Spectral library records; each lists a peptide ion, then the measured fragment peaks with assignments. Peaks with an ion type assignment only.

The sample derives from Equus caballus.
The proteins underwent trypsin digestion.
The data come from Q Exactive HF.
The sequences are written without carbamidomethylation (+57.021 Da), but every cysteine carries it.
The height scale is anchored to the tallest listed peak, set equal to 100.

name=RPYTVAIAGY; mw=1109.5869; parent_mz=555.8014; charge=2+
mz	rel. int.	Annotation
136.076	88	imm Y
182.082	100	y1
185.129	6	int AI
239.103	38	y2
617.341	12	b5
660.383	17	a6
688.379	73	b6
773.468	51	a7
801.462	23	b7
844.503	34	a8
872.499	16	b8
901.525	7	a9
929.518	16	b9
Match confidence: 99%

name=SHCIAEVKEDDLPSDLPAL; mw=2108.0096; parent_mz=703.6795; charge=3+
mz	rel. int.	Annotation
132.102	11	y1
197.104	13	a2
203.139	16	y2
225.098	100	b2
282.109	32	int PSD-H2O
300.119	54	int PSD
300.192	83	y3
385.130	45	b3
413.204	9	int DLPS
498.212	15	b4
569.252	16	b5
698.293	24	b6
797.361	21	b7
1397.633	8	b12
Match confidence: 99%

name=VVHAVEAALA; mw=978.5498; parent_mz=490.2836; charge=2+
mz	rel. int.	Annotation
203.140	39	y2
209.104	18	int HA
308.173	44	int VHA
336.204	79	b3
379.245	9	a4
407.241	100	b4
437.213	11	int HAVE
506.310	44	b5
635.351	54	b6
706.390	71	b7
777.426	44	b8
Match confidence: 99%